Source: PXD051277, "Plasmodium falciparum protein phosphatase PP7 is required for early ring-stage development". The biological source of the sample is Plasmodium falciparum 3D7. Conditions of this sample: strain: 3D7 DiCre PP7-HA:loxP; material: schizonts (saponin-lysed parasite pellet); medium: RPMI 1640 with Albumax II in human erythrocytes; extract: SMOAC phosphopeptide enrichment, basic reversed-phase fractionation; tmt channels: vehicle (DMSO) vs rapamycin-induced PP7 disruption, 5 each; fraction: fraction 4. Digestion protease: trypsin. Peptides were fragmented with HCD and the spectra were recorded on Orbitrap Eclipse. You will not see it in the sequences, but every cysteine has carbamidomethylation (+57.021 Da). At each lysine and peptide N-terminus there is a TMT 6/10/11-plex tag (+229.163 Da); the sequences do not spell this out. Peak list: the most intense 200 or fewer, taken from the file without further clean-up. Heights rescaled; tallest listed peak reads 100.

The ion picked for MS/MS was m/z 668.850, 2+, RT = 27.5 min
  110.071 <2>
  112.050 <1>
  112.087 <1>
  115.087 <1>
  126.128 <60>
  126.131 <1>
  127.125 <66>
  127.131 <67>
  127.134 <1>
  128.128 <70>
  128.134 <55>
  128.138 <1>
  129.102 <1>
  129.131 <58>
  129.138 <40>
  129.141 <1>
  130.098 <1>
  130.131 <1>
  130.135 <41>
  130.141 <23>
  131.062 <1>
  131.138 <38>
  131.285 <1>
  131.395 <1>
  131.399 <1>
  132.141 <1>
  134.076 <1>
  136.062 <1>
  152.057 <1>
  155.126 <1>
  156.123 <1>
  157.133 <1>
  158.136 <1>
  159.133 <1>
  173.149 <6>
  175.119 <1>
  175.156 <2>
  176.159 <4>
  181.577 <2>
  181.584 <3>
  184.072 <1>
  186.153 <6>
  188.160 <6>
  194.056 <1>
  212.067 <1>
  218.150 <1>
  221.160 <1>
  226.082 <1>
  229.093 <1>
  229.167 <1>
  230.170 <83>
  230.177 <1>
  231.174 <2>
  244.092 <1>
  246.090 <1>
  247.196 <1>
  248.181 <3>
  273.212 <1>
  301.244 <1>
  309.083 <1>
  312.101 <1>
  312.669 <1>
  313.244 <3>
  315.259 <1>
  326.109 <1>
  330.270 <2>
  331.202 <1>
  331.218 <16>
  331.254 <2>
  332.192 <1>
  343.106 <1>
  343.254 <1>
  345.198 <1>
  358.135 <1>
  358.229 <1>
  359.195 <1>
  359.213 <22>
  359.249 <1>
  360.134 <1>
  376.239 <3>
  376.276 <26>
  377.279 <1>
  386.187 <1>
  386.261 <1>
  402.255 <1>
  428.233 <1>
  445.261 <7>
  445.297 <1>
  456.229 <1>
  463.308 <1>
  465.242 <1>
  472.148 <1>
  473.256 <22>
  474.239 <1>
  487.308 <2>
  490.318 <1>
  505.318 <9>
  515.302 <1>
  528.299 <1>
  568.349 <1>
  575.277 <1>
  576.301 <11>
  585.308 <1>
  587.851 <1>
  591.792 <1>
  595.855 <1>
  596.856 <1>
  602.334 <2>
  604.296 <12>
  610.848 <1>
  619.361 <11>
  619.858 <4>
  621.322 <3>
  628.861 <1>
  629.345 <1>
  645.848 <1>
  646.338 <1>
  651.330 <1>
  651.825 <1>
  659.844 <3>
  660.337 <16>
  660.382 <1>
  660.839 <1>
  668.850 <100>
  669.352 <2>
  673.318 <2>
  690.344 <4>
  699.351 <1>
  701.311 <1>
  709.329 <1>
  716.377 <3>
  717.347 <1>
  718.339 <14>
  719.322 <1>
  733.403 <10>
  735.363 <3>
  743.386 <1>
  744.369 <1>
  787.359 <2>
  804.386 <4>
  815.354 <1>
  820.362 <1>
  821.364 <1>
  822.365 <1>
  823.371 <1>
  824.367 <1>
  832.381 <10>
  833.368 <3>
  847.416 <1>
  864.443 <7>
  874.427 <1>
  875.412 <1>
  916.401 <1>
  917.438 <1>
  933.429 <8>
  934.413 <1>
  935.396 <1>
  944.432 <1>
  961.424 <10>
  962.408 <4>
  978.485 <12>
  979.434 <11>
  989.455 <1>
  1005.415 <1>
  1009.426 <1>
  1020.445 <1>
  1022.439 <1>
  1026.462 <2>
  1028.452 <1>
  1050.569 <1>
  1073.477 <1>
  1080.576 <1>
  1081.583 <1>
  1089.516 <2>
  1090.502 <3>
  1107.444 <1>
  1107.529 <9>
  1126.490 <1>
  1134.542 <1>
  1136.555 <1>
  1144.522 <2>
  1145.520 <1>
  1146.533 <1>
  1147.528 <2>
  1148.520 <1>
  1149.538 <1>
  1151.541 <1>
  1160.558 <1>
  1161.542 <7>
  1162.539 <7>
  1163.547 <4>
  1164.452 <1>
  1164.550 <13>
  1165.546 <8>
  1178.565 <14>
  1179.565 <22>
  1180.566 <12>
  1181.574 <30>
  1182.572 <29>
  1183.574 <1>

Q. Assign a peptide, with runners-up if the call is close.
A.
1) ENMNNEK (99%)

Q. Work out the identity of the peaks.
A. 668.850 = precursor++ | 230.170 = whole tag | 128.128 = reporter | 127.131 = reporter | 127.125 = reporter | 126.128 = reporter | 129.131 = reporter | 128.134 = reporter | 130.135 = reporter | 129.138 = reporter | 131.138 = reporter | 376.276 = y1 | 130.141 = reporter | 359.213 = b1 | 473.256 = b2 | 660.337 = precursor-NH3++ | 331.218 = a1 | 718.339 = b4 | 978.485 = y6 | 604.296 = b3 | 619.361 = y3 | 576.301 = a3 | 733.403 = y4 | 832.381 = b5 | 961.424 = b6 | 505.318 = y2 | 933.429 = a6 | 864.443 = y5 | 445.261 = a2 | 690.344 = a4 | 804.386 = a5 | 716.377 = y4-NH3 | 659.844 = precursor-H2O++ | 602.334 = y3-NH3 | 231.174 = whole tag isotope | 487.308 = y2-H2O | 669.352 = precursor++ isotope | 229.093 = int NN | 815.354 = b5-NH3 | 246.090 = int NM | 359.249 = y1-NH3 | 377.279 = y1 isotope | 360.134 = int NMN | 127.134 = reporter | 701.311 = b4-NH3 | 847.416 = y5-NH3 | 126.131 = reporter | 130.131 = reporter | 358.135 = int NNE | 456.229 = b2-NH3 | 660.839 = precursor-NH3++ isotope | 128.138 = reporter | 226.082 = int NE-H2O | 129.141 = reporter | 244.092 = int NE

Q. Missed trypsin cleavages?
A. No, none.

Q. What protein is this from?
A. Merozoite surface protein 10 (PF3D7_0620400, C6KT44), residues 49 to 55.

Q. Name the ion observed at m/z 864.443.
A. m/z 864.443 is identified as y5, representing the last 5 residues (MNNEK), charge 1+.

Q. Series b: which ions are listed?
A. b1, b2, b3, b4, b5 and b6.